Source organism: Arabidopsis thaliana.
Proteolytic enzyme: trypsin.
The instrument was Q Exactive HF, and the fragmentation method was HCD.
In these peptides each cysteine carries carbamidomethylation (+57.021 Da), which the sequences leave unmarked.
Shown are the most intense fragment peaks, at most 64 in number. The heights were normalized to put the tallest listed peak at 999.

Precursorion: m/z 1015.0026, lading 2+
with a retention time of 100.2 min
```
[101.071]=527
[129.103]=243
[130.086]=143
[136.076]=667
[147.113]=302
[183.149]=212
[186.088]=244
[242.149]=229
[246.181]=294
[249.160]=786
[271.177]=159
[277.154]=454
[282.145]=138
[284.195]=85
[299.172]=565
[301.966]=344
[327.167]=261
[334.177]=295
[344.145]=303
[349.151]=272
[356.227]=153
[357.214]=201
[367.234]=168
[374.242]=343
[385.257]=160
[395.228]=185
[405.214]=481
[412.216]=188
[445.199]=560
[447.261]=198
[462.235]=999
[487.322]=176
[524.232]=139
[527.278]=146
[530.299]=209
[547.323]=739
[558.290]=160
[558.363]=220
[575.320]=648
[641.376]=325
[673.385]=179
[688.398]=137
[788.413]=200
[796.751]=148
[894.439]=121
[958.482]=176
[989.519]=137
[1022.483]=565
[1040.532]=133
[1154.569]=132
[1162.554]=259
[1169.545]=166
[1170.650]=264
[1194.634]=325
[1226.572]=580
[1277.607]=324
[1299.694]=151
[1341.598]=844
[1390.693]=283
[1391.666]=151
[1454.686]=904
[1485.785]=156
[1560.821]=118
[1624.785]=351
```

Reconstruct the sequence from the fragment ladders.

Neutral precursor mass: 2027.991 Da, from m/z 1015.0026 at charge 2+.

y fragments, read from the C-terminus, starting with one water and one proton (19.018):
y1 147.113: +128.095 = K
y2 246.181: +99.068 = V
y3 374.242: +128.061 = Q
y4 487.322: +113.080 = L/I
y5 558.363: +71.041 = A
y6 673.385: +115.022 = D
y7 788.413: +115.028 = D
y9 1022.483: +234.070 = possibly M(+15.99) + S (order not shown)
y10 1169.545: +147.062 = F
y11 1226.572: +57.027 = G
y12 1341.598: +115.026 = D
y13 1454.686: +113.088 = L/I
y15 1624.785: +170.099 = possibly A + V, or G + L/I (order not shown)
What remains between the final y ion and the whole peptide (MH+)? 404.21 = an unassigned stretch

We read the b series from the N-terminus, starting from a proton (1.007):
b2 277.154: +276.147 = possibly L/I + Y (order not shown)
b3 405.214: +128.060 = Q
b4 462.235: +57.021 = G
b5 575.320: +113.085 = L/I
b6 688.398: +113.078 = L/I

Reading, N- to C-terminus: {276.147}QGLLDGF{234.070}DDALQVK (unresolved stretches are given as masses). Each L may be isoleucine.

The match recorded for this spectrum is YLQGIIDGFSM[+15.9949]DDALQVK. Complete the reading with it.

276.147 = YL (calculated 276.147)
234.070 = SM[+15.9949] (calculated 234.067)
Whole peptide: calculated 2027.987 Da, measured 2027.991.

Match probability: 0.99
Identified fragments: Imm-Q at 101.071; y1-H2O at 129.103; y1-NH3 at 130.086; Imm-Y at 136.076; y1 at 147.113; internal QG at 186.088; internal LQ at 242.149; y2 at 246.181; a2 at 249.160; b2 at 277.154; internal GII at 284.195; internal LQG at 299.172; y3-H2O at 356.227; y3-NH3 at 357.214; y3 at 374.242; b3 at 405.214; b4 at 462.235; y4 at 487.322; a5 at 547.323; b5-NH3 at 558.290; y5 at 558.363; b5 at 575.320; y6 at 673.385; b6 at 688.398; y7 at 788.413; y9-CH4SO at 958.482; b9-H2O at 989.519; y9 at 1022.483; y10 at 1169.545; y11 at 1226.572; y12-CH4SO at 1277.607; y12 at 1341.598; y13-CH4SO at 1390.693; y13 at 1454.686; y15 at 1624.785